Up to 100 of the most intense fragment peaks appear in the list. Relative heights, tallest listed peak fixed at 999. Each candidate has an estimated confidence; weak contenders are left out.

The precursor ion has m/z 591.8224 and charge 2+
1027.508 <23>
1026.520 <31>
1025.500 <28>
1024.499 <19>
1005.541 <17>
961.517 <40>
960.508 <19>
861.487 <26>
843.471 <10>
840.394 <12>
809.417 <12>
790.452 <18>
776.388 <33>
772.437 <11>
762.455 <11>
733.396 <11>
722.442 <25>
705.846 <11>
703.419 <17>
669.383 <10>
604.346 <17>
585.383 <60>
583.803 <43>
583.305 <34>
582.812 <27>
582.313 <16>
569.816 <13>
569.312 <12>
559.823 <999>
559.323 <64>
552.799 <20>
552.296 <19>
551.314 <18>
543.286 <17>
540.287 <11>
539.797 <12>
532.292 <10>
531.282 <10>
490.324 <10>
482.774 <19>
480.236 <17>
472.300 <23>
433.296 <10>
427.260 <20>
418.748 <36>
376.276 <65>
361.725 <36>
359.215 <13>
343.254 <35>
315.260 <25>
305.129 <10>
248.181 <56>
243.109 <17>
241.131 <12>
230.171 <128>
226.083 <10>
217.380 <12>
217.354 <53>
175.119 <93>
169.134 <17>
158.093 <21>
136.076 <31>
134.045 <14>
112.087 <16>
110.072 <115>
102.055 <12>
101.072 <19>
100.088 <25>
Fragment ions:
mz,ion
175.119,y1 +R
840.394,y8
343.254,b1 +(tmt)-L
604.346,b4 +SSS
703.419,b5 +V
790.452,b6 +S
861.487,b7 +A
158.093,y1-NH3
305.129,y2-NH3
776.388,y8-CH4SO
772.437,b6-H2O
843.471,b7-H2O
315.260,a1
762.455,a6
559.823,precursor-CH4SO^2+
582.812,precursor-H2O^2+
583.305,precursor-NH3^2+
112.087,Imm-R-NH3
230.171,tag ion
583.803,precursor-NH3^2+ isotope
Possible identities:
#1 (tmt)-LSSSVSAM(ox)R (prob. 0.90)
Elemental formula: C45[13C]4H88N13[15N]O17S; Calculated monoisotopic mass: 1181.6277 Da; Precursor mass error: +2.1 ppm; Species: Rattus norvegicus

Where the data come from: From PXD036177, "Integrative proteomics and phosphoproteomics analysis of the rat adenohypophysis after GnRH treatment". The sample derives from Rattus norvegicus. Conditions of this sample: material: adenohypophysis; multiplexed conditions: negative control and GnRH (gonadorelin) treated. Protease: trypsin. Spectra from Q Exactive HF, fragmentation method HCD.